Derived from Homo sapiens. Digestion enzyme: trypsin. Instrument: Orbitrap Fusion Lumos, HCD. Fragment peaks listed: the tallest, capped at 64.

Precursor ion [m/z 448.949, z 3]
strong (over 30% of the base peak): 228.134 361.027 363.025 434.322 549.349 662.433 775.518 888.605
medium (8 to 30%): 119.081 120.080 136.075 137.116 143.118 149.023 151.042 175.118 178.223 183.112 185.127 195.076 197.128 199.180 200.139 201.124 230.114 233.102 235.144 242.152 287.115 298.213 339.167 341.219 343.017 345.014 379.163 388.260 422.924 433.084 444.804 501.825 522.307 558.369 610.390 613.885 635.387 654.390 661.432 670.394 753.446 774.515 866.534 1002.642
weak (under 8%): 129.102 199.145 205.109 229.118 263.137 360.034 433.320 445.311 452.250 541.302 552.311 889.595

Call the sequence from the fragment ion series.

Precursor: m/z 448.949; charge: 3+; neutral mass: 1343.825 Da.

Take water plus a proton (19.018) as the start and read the y series from the C-terminus:
y1 185.127: +166.109 = R(+10.01)
y2 298.213: +113.086 = L/I
y3 434.322: +136.109 = K(+8.01)
y4 549.349: +115.027 = D
y5 662.433: +113.084 = L/I
y6 775.518: +113.085 = L/I
y7 888.605: +113.087 = L/I
y8 1002.642: +114.037 = N
From the final y ion to the full peptide (MH+): 342.19 = tentatively R + W, order unknown

Partial sequence: {342.19}NLLLDK[+8.0142]LR[+10.0083]. L = Leu or Ile.

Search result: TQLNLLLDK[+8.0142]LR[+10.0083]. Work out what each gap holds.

342.19 = TQL (calculated 342.190)
The whole peptide comes to 1343.826 Da, against 1343.825 measured.

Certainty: very strong
Assigned peaks:
185.127 → y1
230.114 → b2
298.213 → y2
341.219 → int(LNL)
388.260 → y6 2+
434.322 → y3
444.804 → y7 2+
501.825 → y8 2+
549.349 → y4
552.311 → b5-H2O
558.369 → y9 2+
613.885 → y10-NH3 2+
662.433 → y5
775.518 → y6
888.605 → y7
1002.642 → y8